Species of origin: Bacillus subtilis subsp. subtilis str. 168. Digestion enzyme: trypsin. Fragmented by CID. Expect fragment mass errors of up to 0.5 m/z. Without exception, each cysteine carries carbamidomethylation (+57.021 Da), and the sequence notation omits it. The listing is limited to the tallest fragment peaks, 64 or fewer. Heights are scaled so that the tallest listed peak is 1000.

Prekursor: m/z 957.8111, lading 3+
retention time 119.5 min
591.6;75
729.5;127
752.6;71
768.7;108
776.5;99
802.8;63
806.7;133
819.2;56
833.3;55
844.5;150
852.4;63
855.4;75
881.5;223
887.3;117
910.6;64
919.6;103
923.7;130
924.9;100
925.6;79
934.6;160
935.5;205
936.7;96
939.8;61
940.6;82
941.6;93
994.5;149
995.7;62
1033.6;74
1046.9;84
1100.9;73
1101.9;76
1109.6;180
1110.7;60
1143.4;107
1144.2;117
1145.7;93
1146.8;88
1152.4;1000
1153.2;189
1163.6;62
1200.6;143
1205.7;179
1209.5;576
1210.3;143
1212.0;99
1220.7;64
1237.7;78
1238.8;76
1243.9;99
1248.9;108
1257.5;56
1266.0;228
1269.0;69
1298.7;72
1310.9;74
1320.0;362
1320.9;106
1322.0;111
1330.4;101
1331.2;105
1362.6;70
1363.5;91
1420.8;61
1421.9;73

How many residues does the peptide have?
A total of 24 residues.

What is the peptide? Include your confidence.
VLEINPNHEVFQTLQDAFEQDKEK
Est. probability: 0.99

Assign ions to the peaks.
1152.4 y(19) 2+
1209.5 y(20) 2+
1266.0 y(21) 2+
1109.6 y(9)
844.5 y(21) 3+
994.5 y(8)
806.7 y(20) 3+
923.7 y(7)
887.3 y(22) 3+
768.7 y(19) 3+
1330.4 y(22) 2+
776.5 y(6)
1145.7 b(10)
1363.5 b(23) 2+
1046.9 y(17) 2+
1237.7 y(10)
1238.8 y(10) iso1
1298.7 b(22) 2+
995.7 y(8) iso1
1420.8 b(12)
939.8 b(16) 2+
1110.7 y(9) iso1

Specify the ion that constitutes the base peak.
You are looking at y(19) 2+ at m/z 1152.4, which corresponds to the last 19 residues (PNHEVFQTLQDAFEQDKEK), charge 2+.

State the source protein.
Chaperone protein HtpG (htpG, P46208), residues 568 to 591.

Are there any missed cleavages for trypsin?
Missed after K22; count 1.